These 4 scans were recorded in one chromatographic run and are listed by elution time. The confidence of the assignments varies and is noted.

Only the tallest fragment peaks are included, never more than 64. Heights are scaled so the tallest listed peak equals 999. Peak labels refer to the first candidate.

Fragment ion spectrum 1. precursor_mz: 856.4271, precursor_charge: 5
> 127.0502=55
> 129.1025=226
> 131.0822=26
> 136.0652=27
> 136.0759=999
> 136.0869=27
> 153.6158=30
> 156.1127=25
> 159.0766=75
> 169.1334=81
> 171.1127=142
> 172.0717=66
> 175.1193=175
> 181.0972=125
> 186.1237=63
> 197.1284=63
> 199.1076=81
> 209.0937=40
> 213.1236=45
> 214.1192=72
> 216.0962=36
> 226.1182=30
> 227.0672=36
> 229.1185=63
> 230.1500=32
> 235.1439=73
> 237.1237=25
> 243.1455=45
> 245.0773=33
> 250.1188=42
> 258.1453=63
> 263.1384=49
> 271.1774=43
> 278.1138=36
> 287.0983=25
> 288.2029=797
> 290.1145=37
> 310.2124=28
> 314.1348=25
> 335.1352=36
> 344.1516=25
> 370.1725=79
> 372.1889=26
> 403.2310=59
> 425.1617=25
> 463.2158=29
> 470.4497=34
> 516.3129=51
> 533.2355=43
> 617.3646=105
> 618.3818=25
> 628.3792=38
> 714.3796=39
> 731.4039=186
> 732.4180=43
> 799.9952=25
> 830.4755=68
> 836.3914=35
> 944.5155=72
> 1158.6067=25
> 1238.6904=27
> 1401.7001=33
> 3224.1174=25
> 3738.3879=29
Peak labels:
  175.12 y1
  288.20 y2
  403.23 y3
  516.31 y4
  617.36 y5
  731.40 y6
  830.48 y7
  944.52 y8
  1158.61 y10
  1401.70 y12
  159.08 b2
  258.15 b3
  372.19 b4
  628.38 b6
  271.18 y2-NH3
  714.38 y6-NH3
  131.08 a2
  230.15 a3
  169.13 internal PV-CO
  171.11 internal PT-CO
  172.07 internal GN
  181.10 internal PT-H2O
  186.12 internal VN-CO
  197.13 internal PV
  199.11 internal PT
  214.12 internal VN
  216.10 internal NT
  227.07 internal ED-H2O
  229.12 internal LD
  235.14 internal YV-CO
  243.15 internal NK
  245.08 internal ED
  250.12 internal NY-CO
  263.14 internal YV
  278.11 internal NY
  287.10 internal N[+0.9840]GN
  310.21 internal PVL
  314.13 internal DPT
  335.14 internal GNY
  370.17 internal GNPT
  533.24 internal PTGNY
  136.08 immonium Y
Proposed sequence: TGVNKKPVLDAN[+0.9840]GNPTGNYVEDPTYTKNEDVNVNTLDLR at M+2
How sure: leaning
Alternatives: none
Measured neutral mass: 4277.099 Da (M+2 peak)

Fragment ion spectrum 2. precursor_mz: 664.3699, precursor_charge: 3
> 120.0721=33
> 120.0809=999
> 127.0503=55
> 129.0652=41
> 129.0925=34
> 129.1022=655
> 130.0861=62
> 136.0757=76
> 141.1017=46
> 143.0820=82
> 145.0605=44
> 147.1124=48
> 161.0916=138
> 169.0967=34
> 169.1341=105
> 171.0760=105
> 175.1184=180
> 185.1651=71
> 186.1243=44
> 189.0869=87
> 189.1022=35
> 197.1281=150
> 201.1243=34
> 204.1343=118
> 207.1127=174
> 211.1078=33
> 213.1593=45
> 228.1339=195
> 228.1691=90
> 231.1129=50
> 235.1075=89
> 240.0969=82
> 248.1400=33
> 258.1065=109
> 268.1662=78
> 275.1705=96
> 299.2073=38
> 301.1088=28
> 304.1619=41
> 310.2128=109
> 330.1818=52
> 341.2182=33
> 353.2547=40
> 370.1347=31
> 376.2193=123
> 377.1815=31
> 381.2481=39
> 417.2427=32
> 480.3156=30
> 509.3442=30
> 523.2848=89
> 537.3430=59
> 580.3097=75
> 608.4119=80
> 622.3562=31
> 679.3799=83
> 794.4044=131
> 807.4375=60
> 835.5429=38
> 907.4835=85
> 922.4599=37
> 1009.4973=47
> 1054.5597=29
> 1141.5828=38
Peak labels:
  147.11 y1
  204.13 y2
  275.17 y3
  376.22 y4
  523.28 y5
  622.36 y6
  807.44 y9
  922.46 y10
  1009.50 y11
  228.17 b2
  299.21 b3
  608.41 b6
  835.54 b8
  129.10 y1-H2O
  130.09 y1-NH3
  186.12 y2-H2O
  141.10 b3-H2O(2+)
  228.13 internal GAV
  268.17 internal APV
  310.21 internal PVI
  341.22 internal IVQ
  377.18 internal FTAG
  381.25 internal APVI
  120.08 immonium F
Proposed sequence: VKAPVIVQFSN[+0.9840]GGAVFTAGK
How sure: fairly confident
Alternatives: none
Modified residues: deamidation on N11
Calculated mass: 1990.0888 Da
Measured neutral mass: 1990.088 Da

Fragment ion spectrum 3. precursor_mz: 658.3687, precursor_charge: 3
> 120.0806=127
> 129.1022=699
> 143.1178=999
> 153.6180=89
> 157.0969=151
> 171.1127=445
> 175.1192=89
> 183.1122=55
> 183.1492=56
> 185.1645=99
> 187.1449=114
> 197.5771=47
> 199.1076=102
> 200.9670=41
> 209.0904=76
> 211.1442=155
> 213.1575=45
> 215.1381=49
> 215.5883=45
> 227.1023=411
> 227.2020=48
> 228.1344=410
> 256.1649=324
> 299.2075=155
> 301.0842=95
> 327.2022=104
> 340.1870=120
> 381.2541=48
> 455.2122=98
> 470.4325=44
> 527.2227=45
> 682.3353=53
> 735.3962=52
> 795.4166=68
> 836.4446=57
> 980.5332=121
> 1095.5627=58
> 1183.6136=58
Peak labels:
  175.12 y1
  682.34 y6
  795.42 y7
  980.53 y9
  1095.56 y10
  171.11 b2
  228.13 b3
  327.20 b4
  143.12 a2
  299.21 a4
  129.10 internal VG-CO
  157.10 internal VG
  183.15 internal IP-CO
  185.16 internal VI-CO
  187.14 internal LT-CO
  199.11 internal PE-CO
  209.09 internal PE-H2O
  211.14 internal IP
  213.16 internal VI
  215.14 internal LT
  227.10 internal PE
  256.16 internal VGV
  340.19 internal IPE
  455.21 internal PELN[+0.9840]
  120.08 immonium F
Proposed sequence: AVGVVIPELN[+0.9840]GKLTGMAFR
How sure: leaning
Alternatives: none
Measured neutral mass: 1972.084 Da

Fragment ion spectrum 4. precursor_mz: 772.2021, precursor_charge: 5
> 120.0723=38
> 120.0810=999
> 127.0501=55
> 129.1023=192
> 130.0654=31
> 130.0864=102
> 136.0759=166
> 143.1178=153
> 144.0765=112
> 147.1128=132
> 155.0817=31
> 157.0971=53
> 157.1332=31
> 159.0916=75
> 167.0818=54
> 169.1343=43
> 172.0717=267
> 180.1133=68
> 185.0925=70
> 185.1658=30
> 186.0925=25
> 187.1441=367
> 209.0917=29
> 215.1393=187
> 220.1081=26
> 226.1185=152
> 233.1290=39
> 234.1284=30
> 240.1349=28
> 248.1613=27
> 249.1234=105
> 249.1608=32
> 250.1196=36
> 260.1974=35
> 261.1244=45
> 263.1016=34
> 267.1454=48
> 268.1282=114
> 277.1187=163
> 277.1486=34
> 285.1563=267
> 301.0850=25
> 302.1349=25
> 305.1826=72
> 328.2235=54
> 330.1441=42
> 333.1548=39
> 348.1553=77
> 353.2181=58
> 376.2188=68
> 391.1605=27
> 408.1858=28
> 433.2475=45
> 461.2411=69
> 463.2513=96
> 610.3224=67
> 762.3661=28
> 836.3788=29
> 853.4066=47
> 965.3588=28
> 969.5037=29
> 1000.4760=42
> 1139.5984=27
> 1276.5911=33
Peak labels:
  147.11 y1
  260.20 y2
  187.14 y3(2+)
  969.50 y8
  1139.60 y10
  172.07 b2
  285.16 b3
  129.10 y1-H2O
  130.09 y1-NH3
  267.15 b3-H2O
  268.13 b3-NH3
  144.08 a2
  157.10 internal PS-CO
  167.08 internal PS-H2O
  185.09 internal PS
  215.14 internal IT
  302.13 internal VSD
  330.14 internal PSY-H2O
  348.16 internal PSY
  461.24 internal LPSY
  120.08 immonium F
  136.08 immonium Y
  159.09 immonium W
Proposed sequence: NGLPSYLVSDIPWDKITHINYAFAAVDEQSHLIK at M+2
How sure: tentative
Alternatives: none
Measured neutral mass: 3855.974 Da (M+2 peak)

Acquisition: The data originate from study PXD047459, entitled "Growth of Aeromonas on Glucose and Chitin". Species in the dataset: Aeromonas bestiarum and Aeromonas rivuli. Experimental condition: strain: DSM 13956; material: culture supernatant (secretome); medium: M9 minimal medium with amorphous chitin 0.5 g/L. Enzyme used for proteolysis: trypsin. Fragmentation was carried out by HCD, with Q Exactive HF as the instrument.